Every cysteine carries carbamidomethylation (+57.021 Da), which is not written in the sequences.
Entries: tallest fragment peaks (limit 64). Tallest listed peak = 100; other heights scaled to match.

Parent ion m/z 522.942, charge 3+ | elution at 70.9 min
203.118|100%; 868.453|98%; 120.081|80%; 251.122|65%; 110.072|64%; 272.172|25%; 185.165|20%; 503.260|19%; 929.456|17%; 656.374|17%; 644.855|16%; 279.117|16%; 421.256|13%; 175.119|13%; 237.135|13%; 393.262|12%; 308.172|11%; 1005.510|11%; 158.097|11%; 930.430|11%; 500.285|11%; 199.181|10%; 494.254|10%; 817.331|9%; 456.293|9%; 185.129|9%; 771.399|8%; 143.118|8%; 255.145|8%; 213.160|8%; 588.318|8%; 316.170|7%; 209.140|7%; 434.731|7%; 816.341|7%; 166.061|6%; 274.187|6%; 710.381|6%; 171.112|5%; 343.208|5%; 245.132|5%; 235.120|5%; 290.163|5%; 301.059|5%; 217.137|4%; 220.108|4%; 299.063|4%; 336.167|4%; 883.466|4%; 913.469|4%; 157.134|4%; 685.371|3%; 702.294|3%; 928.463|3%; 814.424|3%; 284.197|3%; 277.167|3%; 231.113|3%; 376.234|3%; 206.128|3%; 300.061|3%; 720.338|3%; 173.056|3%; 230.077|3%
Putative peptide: FMLAVHPDAELAPR (99%)
Modifications: none; Chemical formula: C71H111N19O19S; Theoretical neutral mass: 1565.8024 Da; Matched intensity: 67%; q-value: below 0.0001; Taxon: Paracoccus denitrificans; Measured neutral mass: 1565.804 Da; Stretches of unproven order: A4-V5, A9-E10
Explained peaks:
110.072 imm(H)
120.081 imm(F)
143.118 internal AV-CO
157.134 internal LA-CO
171.112 internal AV
175.119 y1
185.129 internal LA
209.140 internal VH-CO
217.137 internal ML-CO
235.120 internal HP
237.135 internal VH
245.132 internal ML
251.122 a2
255.145 y2-NH3
272.172 y2
279.117 b2
284.197 internal LAV
308.172 internal AVH
316.170 internal MLA
343.208 y3
421.256 internal LAVH
434.731 y8 2+
456.293 y4
494.254 y9-H2O 2+
503.260 y9 2+
588.318 y11 2+
644.855 y12 2+
656.374 y6
710.381 y13 2+
771.399 y7
868.453 y8
1005.510 y9

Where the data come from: The specimen is from Paracoccus denitrificans PD1222. Recorded for this sample: strain: PD1222; material: cells; time: mid-exponential phase; extract: SDS lysate, tryptic peptides (SP3). Proteolysis: trypsin. Instrument = Q Exactive.